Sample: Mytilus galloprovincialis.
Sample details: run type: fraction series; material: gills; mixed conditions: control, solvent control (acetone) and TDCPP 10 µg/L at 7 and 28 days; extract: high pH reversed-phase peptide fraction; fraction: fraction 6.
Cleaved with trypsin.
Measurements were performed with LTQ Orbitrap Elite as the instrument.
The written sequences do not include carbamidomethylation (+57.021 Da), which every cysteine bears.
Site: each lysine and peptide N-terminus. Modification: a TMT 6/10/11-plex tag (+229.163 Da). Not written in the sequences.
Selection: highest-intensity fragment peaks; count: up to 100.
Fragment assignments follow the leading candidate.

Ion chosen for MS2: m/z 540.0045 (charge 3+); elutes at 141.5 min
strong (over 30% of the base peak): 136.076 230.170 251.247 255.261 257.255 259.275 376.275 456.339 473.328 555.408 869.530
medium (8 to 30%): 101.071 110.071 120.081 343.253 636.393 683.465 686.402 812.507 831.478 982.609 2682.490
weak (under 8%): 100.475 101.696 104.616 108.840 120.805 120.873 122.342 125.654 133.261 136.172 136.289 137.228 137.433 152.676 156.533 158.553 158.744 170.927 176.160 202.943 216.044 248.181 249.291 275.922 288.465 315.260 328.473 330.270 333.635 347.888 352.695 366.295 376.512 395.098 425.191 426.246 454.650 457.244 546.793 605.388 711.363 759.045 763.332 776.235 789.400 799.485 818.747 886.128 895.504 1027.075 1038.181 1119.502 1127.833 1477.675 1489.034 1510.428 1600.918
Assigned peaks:
101.071 → imm(Q)
136.076 → imm(Y)
230.170 → cleaved tag
315.260 → a1
343.253 → b1
376.275 → y1
456.339 → b2
473.328 → y2
555.408 → b3
636.393 → y3
683.465 → b4
812.507 → b5
869.530 → b6
982.609 → b7
ID: ILVQEGIYPK (0.99)
PTMs: only the fixed ones | Theoretical neutral mass: 1616.9907 Da | Explained intensity: 48% | Species: Mytilus galloprovincialis | Order not shown by the fragments: none